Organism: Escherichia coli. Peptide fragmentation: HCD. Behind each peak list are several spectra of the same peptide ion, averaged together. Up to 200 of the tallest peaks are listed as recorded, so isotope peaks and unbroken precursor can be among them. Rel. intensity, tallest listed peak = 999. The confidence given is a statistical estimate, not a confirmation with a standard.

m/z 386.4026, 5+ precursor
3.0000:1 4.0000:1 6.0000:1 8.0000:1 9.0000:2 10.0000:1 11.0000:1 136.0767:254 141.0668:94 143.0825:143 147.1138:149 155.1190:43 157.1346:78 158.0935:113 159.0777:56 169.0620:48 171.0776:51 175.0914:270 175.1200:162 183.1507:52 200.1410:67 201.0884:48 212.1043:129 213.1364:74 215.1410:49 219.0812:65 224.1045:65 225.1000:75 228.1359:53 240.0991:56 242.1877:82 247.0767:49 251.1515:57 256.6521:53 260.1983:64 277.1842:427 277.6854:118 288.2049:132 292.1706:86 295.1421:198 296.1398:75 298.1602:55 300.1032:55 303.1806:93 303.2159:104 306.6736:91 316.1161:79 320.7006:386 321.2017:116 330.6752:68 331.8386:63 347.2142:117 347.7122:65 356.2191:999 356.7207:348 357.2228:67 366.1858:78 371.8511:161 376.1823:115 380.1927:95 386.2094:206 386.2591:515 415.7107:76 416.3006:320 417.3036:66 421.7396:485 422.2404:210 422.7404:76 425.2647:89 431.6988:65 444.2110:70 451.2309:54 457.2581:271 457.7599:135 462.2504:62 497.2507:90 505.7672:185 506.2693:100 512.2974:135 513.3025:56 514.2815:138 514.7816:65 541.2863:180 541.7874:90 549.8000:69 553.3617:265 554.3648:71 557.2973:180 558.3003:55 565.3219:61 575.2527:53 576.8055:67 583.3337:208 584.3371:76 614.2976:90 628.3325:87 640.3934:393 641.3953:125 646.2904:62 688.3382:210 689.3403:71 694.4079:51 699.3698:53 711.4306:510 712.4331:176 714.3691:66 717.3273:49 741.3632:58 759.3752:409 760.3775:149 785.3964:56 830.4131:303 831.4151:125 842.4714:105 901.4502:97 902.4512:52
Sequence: LKAEDMAAANAMASHLRK
Confidence in the match: firm, 99%
Chemical formula: C80H138N26O25S2; Monoisotopic mass: 1926.9768 Da; Bonds covered: 14 of 17; Order taken from the database: L1-K2, A3-D5
Annotation:
147.1138 y1
303.2159 y2
416.3006 y3
553.3617 y4
277.1842 y4 2+
640.3934 y5
320.7006 y5 2+
711.4306 y6
356.2191 y6 2+
842.4714 y7
421.7396 y7 2+
457.2581 y8 2+
514.2815 y9 2+
549.8000 y10 2+
242.1877 b2
557.2973 b5
688.3382 b6
759.3752 b7
380.1927 b7 2+
830.4131 b8
415.7107 b8 2+
901.4502 b9
451.2309 b9 2+
200.1410 y3-NH3 2+
694.4079 y6-NH3
347.2142 y6-H2O 2+
505.7672 y9-NH3 2+
541.2863 y10-NH3 2+
576.8055 y11-NH3 2+
741.3632 b7-H2O
141.0668 AS-H2O internal
143.0825 AA internal
159.0777 AS internal
201.0884 AE internal
219.0812 DM-CO internal
225.1000 SH internal
247.0767 DM internal
251.1515 HL internal
296.1398 ASH internal
316.1161 AED internal
444.2110 KAED internal
277.6854 y4 2+ 13C
321.2017 y5 2+ 13C
347.7122 y6-H2O 2+ 13C
356.7207 y6 2+ 13C
357.2228 y6 2+ 13C2
417.3036 y3 13C
422.2404 y7 2+ 13C
422.7404 y7 2+ 13C2
457.7599 y8 2+ 13C
506.2693 y9-NH3 2+ 13C
514.7816 y9 2+ 13C
541.7874 y10-NH3 2+ 13C
554.3648 y4 13C
558.3003 b5 13C
641.3953 y5 13C
689.3403 b6 13C
712.4331 y6 13C
760.3775 b7 13C
831.4151 b8 13C
902.4512 b9 13C